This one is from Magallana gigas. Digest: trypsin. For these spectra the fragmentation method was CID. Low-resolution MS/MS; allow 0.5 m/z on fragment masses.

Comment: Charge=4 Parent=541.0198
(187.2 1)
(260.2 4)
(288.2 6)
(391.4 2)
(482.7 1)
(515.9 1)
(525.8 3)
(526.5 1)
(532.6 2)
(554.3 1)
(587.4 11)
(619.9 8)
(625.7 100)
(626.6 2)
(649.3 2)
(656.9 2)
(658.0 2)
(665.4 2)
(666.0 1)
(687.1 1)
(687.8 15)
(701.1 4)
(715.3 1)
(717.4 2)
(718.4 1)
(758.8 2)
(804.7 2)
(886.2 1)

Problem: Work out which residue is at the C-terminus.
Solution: Lysine, written K.

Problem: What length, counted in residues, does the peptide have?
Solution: Peptide length = 17 residues.

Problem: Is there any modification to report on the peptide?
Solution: Modifications to report: none.

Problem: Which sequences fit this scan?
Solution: TWDDKSVQKDIQYYPFK (confidence 0.99)

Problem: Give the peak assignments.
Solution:
mz,ion
391.4,y3 +PFK
717.4,y5 +YY
758.8,y12++
587.4,y14+++ +DK
625.7,y15+++ +D
288.2,b2 +TW
804.7,b13++
260.2,a2
718.4,y5 isotope

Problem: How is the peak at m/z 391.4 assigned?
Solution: That peak, m/z 391.4, is y3: the last 3 residues (PFK), charge 1+.

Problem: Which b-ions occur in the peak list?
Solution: b2 and b13.

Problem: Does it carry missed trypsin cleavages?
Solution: Yes, 2; the enzyme did not cut after K5 and K9.

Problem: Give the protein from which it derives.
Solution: Endoplasmic reticulum chaperone BIP (GRP78, Q75W49), residues 108 to 124; it is shared, with other genes numbering 1.